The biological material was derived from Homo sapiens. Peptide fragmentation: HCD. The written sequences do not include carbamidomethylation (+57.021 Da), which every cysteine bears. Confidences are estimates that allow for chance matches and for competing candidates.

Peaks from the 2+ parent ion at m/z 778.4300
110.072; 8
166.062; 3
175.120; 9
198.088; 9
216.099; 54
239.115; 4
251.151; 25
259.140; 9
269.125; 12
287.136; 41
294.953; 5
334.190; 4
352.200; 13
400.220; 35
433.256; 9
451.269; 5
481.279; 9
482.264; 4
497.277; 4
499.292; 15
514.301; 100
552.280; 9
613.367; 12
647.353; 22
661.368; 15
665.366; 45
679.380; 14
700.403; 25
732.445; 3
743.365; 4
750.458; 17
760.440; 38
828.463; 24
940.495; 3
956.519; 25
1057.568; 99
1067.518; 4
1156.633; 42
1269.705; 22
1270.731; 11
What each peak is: 175.120 y1 +R | 514.301 y4 +PIE | 613.367 y5 +V | 700.403 y6 +S | 828.463 y7 +Q | 956.519 y8 +Q | 1057.568 y9 +T | 1156.633 y10 +V | 216.099 b2 +NT | 287.136 b3 +A | 400.220 b4 +L | 499.292 b5 +V | 497.277 y4-17 | 198.088 b2-18 | 269.125 b3-18 | 481.279 b5-18 | 482.264 b5-17 | 259.140 a3
Proposed peptides: {"NTALVTQQSVPIER": "99%"}
Modifications: none
Molecular formula: C66H114N20O23
Theoretical neutral mass: 1554.8366 Da
Mass error: +5.7 ppm
Matched intensity: 65%
Bonds covered: 10 of 13
Protein match: Zinc finger protein 354C (ZNF354C, Q86Y25)
Order not fixed by the main ion series: N1-T2, P11-E13